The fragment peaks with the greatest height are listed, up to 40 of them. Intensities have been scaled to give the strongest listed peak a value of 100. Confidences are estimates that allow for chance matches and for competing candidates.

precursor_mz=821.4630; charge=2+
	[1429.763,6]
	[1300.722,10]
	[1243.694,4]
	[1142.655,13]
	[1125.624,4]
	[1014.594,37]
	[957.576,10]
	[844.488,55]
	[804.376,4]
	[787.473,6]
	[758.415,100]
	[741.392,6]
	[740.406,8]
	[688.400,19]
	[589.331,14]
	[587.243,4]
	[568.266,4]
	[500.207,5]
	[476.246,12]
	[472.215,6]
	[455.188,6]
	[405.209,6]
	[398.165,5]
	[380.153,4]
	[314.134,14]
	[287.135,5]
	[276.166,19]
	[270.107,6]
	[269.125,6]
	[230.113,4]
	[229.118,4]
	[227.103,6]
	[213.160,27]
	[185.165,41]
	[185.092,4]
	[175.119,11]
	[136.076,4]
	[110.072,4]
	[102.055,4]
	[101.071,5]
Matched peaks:
175.119	y1 +R
276.166	y2 +T
405.209	y3 +E
476.246	y4 +A
589.331	y5 +L
688.400	y6 +V
787.473	y7 +V
844.488	y8 +G
957.576	y9 +I
1014.594	y10 +G
1142.655	y11 +Q
1243.694	y12 +T
1300.722	y13 +G
1429.763	y14 +E
213.160	b2 +LV
1125.624	y11-NH3
185.165	a2
229.118	int. VE
230.113	int. TQ
269.125	int. GTQ-H2O
287.135	int. GTQ
101.071	immonium Q
102.055	immonium E
Peptide candidates:
#1 LVEGTQGIGVVLAETR [99%]
Modifications: none
Monoisotopic mass: 1640.9097 Da
Precursor mass error: +1.0 ppm
Intensity explained: 63%
Cleavages seen: 14 of 15
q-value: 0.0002

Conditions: The protein sample was treated with trypsin for digestion. Fragmentation by HCD; spectra measured on Q Exactive HF.